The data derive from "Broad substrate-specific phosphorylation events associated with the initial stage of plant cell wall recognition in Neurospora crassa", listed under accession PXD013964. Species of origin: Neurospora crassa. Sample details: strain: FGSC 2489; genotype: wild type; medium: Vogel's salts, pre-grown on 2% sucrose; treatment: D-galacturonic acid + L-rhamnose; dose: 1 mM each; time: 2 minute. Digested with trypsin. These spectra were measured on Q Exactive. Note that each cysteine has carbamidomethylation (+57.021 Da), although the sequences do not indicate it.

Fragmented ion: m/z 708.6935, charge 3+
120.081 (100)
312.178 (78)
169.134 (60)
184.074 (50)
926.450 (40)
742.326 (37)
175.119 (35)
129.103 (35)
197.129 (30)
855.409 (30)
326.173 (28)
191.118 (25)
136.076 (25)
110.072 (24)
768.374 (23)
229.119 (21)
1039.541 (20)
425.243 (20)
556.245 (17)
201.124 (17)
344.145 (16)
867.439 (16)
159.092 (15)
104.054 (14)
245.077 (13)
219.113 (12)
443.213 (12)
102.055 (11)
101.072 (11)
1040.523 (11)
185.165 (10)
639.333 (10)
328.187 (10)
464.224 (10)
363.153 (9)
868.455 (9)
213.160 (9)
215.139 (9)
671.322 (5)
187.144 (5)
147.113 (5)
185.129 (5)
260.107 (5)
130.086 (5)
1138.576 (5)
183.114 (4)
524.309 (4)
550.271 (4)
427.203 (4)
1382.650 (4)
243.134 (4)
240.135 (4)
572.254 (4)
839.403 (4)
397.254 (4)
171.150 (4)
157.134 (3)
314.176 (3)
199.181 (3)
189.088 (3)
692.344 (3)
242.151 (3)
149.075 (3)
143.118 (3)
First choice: FAPVEVVDEVIALWEDHR (99%)
Calculated mass: 2123.0688 Da | Explained intensity: 69% | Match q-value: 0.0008 | Precursor neutral mass: 2123.059 Da | Order taken from the database: F1-A2, P3-V7, D8-V10
Identified fragments:
ion	m/z
immonium E	102.055
immonium H	110.072
immonium F	120.081
internal IA-28	157.134
immonium W	159.092
internal PV-28	169.134
y1	175.119
internal IA	185.129
internal VI-28	185.165
a2	191.118
internal PV	197.129
internal VE-28	201.124
internal VI	213.160
b2	219.113
internal VE	229.119
internal DE	245.077
y2	312.178
internal PVE	326.173
internal VEV	328.187
internal VDE	344.145
y5-17(2+)	363.153
y3	427.203
internal EVVD	443.213
internal PVEVV	524.309
y4	556.245
internal PVEVVD	639.333
y5	742.326
y6	855.409
y7	926.450
y8	1039.541
y11	1382.650